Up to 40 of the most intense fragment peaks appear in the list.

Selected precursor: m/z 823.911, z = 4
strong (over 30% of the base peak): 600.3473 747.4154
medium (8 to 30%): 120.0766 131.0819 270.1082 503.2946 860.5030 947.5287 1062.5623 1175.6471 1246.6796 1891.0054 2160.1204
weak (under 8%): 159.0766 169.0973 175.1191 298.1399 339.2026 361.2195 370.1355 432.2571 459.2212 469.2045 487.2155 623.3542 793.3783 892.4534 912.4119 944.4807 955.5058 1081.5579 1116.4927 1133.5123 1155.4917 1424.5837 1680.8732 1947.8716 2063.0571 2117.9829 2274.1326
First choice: SADGGVSATTTANPGDPLQANVAIDSLFPAASVR, carrying a sodium ion in place of a proton (+21.982 Da) at an undetermined site (strong, 90%)
Source protein: IPTL-CTERM protein sorting domain-containing protein (MELA_00855, A0A564ZIL9)
Matched peaks:
600.35 y6
747.42 y7
1062.56 y10
1175.65 y11
947.53 y9
1246.68 y12
2160.12 y21
860.50 y8
131.08 a2
503.29 y5
175.12 y1
432.26 y4
159.08 b2
2117.98 b23
1133.51 b13
1947.87 b21
339.20 PLQ internal
2063.06 y20
469.20 b6-H2O
370.14 b5-H2O
1424.58 b16
1116.49 b13-NH3
623.35 PLQANV internal
487.22 b6
2274.13 y22
169.10 PA internal
361.22 y3
459.22 a6

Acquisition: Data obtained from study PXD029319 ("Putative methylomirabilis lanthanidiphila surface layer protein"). Species sampled: Candidatus Methylomirabilis lanthanidiphila. Recorded for this sample: material: enriched S-layer patches from bioreactor enrichment culture; medium: nitrite mineral medium with methane; extract: S-layer enrichment (SDS boiling, ultracentrifugation). Proteolytic enzyme: trypsin. Analysis was carried out on Q Exactive.